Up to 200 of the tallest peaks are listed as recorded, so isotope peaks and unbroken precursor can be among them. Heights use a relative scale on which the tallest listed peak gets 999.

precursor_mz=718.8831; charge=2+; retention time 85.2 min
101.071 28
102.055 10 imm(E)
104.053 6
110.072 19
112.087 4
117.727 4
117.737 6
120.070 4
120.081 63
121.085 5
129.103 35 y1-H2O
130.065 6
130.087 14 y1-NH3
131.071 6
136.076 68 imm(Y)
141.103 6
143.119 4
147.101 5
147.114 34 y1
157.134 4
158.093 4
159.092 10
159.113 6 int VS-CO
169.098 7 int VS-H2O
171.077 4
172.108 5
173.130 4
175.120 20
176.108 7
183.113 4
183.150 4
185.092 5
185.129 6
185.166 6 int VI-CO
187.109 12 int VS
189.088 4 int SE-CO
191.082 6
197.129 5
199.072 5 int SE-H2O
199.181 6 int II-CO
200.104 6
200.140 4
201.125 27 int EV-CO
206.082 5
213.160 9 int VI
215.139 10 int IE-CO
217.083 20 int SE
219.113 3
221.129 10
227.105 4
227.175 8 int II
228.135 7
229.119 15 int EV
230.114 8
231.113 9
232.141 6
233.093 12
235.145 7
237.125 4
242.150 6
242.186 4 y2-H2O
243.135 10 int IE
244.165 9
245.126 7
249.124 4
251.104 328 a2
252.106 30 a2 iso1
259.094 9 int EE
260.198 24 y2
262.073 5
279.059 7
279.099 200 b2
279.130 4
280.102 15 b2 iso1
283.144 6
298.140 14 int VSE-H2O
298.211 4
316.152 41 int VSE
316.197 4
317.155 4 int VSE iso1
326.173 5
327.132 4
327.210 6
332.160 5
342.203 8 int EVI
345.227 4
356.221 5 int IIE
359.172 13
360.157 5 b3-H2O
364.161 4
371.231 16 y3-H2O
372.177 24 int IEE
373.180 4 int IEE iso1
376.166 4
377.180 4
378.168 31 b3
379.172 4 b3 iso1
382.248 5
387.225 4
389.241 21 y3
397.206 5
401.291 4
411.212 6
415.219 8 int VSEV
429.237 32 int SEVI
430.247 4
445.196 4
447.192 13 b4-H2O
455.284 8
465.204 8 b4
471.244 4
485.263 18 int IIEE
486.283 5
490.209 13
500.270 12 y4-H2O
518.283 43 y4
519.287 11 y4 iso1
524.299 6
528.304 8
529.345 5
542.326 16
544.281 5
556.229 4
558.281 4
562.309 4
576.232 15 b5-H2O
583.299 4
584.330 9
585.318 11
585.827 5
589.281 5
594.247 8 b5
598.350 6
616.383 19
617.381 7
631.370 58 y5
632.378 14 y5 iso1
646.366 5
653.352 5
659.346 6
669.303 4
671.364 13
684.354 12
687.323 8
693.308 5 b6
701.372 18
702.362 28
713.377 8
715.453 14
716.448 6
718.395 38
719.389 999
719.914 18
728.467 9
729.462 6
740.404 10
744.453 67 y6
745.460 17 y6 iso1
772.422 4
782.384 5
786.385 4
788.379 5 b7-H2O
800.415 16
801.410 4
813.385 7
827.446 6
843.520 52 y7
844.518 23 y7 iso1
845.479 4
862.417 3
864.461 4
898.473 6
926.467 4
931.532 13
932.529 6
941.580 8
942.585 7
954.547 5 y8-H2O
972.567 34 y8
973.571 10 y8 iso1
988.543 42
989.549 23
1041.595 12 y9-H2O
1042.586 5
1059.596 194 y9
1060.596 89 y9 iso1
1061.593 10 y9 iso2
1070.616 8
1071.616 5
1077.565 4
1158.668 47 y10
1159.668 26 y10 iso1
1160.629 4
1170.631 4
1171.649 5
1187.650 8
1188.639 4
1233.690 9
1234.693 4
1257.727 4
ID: DYVSEVIIEELK (confidence 0.99)
Theoretical neutral mass: 1435.7446 Da
Precursor mass error: +4.9 ppm
Matched intensity: 48%
Stretches of unproven order: D1-Y2

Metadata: Sample from Saccharomyces cerevisiae. Sample details: material: mitochondria; genotype: fmp40 deletion; method: Orbitrap Exploris 480, DDA positive mode. The proteins had been digested by trypsin. The fragmentation method was HCD.